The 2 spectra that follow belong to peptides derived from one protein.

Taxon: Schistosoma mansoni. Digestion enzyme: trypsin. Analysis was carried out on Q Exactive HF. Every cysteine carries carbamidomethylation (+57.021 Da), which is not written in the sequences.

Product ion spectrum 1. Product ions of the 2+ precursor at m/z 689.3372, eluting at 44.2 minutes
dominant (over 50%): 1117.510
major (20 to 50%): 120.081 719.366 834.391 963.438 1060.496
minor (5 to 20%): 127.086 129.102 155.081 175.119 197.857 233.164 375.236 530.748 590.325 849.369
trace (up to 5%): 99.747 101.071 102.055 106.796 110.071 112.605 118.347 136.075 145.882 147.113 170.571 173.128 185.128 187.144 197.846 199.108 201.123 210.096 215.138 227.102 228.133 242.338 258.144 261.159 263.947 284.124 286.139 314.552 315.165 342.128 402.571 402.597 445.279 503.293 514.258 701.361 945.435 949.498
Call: IFGPEDESQSLR [almost certain]
What each peak is: y10 = 1117.510 | y7 = 834.391 | y8 = 963.438 | imm F = 120.081 | y9 = 1060.496 | y6 = 719.366 | a2 = 233.164 | y5 = 590.325 | y1 = 175.119 | int. GP-CO = 127.086 | y3 = 375.236 | int. GP = 155.081 | y9(2+) = 530.748 | b2 = 261.159 | y8-H2O = 945.435 | int. PE-CO = 199.108 | int. PE = 227.102 | y6-H2O = 701.361 | y4 = 503.293 | int. SL-CO = 173.128 | int. SL = 201.123 | imm E = 102.055 | int. PED = 342.128 | imm Q = 101.071 | int. GPE = 284.124

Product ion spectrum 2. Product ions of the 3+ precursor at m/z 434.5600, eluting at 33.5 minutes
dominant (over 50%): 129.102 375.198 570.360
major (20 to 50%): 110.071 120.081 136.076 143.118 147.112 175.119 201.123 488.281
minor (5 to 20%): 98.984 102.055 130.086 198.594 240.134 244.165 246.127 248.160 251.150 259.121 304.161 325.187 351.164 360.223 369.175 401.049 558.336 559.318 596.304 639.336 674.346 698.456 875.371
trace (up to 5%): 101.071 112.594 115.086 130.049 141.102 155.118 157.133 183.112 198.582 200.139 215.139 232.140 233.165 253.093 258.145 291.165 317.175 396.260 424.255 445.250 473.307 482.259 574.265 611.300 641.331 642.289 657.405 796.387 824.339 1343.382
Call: QKEIEDALAER [almost certain]
What each peak is: y3 = 375.198 | b2-H2O(2+) = 120.081 | y4 = 488.281 | y1 = 175.119 | y5 = 559.318 | imm E = 102.055 | y6 = 674.346 | y2 = 304.161 | b3-NH3 = 369.175 | b2-NH3 = 240.134 | a1 = 101.071 | b5-NH3 = 611.300 | b4-NH3 = 482.259 | b7-H2O = 796.387

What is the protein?
UBX domain-containing protein 4 (A0A3Q0KDE0).

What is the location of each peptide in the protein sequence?
QKEIEDALAER (209-219), IFGPEDESQSLR (351-362).

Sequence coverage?
23 of the 486 residues, or 5%.